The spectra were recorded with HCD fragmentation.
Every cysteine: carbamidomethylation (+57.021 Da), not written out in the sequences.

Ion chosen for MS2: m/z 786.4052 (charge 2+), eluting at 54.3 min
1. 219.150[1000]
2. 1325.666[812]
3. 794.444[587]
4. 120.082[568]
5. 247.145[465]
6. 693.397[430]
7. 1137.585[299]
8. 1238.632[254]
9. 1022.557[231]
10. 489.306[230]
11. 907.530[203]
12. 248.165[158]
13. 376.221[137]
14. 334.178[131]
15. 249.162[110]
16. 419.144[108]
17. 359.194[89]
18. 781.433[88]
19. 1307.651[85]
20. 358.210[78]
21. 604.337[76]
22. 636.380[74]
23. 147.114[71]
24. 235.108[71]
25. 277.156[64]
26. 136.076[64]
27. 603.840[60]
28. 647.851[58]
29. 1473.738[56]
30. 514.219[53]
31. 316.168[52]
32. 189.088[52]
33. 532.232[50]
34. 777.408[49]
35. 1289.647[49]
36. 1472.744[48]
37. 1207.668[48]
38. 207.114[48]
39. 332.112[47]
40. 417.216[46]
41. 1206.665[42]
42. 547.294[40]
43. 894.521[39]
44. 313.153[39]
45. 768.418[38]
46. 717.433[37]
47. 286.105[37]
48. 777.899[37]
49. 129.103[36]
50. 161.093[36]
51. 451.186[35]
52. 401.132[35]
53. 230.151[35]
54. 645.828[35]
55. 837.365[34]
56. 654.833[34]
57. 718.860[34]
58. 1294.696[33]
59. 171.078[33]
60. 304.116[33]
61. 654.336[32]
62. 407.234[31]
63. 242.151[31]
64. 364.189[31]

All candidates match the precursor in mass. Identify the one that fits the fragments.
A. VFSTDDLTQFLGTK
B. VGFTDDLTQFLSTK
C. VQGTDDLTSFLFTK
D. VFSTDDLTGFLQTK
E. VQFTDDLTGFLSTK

D.

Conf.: 0.99
Marked peaks: 120.082 (immonium F); 129.103 (y1-H2O); 147.114 (y1); 161.093 (int ST-CO); 171.078 (int ST-H2O); 189.088 (int ST); 207.114 (int FS-CO); 219.150 (a2); 230.151 (y2-H2O); 235.108 (int FS); 242.151 (int LQ); 247.145 (b2); 248.165 (y2); 286.105 (int STD-H2O); 304.116 (int STD); 316.168 (b3-H2O); 332.112 (int TDD); 334.178 (b3); 358.210 (y3-H2O); 359.194 (y3-NH3); 376.221 (y3); 417.216 (b4-H2O); 419.144 (int STDD); 451.186 (int FSTD); 489.306 (y4); 636.380 (y5); 654.336 (y12-H2O++); 654.833 (y12-H2O++ 13C); 693.397 (y6); 777.899 (prec-NH3++); 794.444 (y7); 907.530 (y8); 1022.557 (y9); 1137.585 (y10); 1238.632 (y11); 1307.651 (y12-H2O); 1325.666 (y12); 1472.744 (y13); 1473.738 (y13 13C)